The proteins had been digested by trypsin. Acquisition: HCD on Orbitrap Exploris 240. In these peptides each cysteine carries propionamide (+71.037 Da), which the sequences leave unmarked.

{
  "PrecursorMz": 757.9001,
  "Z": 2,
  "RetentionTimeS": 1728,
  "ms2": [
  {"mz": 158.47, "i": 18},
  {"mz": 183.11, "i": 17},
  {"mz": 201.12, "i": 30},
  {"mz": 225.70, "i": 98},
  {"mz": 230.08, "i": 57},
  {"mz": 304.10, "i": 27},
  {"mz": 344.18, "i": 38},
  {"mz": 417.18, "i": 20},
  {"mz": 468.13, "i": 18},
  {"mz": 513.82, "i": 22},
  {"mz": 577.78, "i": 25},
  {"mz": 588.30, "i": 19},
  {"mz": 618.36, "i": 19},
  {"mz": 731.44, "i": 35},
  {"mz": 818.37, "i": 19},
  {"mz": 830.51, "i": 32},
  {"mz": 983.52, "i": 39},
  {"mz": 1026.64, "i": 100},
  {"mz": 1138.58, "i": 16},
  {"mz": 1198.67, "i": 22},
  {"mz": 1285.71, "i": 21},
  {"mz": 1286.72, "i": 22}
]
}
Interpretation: NDSGDPVVIACLIK
Confidence: 90%
Mods: only the fixed ones | Formula: C65H111N17O22S | Monoisotopic mass: 1513.7810 Da | Error: +3.0 ppm | Backbone bonds with an ion: 6 of 13 | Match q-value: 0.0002
Identified fragments:
- b2, 230.08
- y9(2+), 513.82
- y5, 618.36
- y6, 731.44
- y7, 830.51
- y9, 1026.64
- y11, 1198.67
- y12, 1285.71
- y12 M+1, 1286.72